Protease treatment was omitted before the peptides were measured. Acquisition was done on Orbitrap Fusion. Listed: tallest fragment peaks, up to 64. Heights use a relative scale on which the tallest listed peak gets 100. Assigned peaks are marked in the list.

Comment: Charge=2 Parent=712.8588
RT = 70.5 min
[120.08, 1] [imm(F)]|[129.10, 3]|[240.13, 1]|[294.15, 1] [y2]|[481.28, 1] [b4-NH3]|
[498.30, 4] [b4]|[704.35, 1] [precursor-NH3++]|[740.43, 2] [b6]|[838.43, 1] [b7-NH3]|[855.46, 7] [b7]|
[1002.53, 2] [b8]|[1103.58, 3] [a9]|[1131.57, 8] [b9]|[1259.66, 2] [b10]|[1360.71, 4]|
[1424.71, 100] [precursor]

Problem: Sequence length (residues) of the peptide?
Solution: Length: 11 residues.

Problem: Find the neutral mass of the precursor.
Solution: The neutral mass is 1423.703 Da, from (m/z − 1.00728) × 2.

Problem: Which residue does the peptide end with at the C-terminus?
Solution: Methionine, symbol M.

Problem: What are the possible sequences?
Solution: RILDLEDFEKM(ox) [secure, 99%]

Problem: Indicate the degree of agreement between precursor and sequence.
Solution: The calculated m/z is 712.8581, so the error is +0.9 ppm.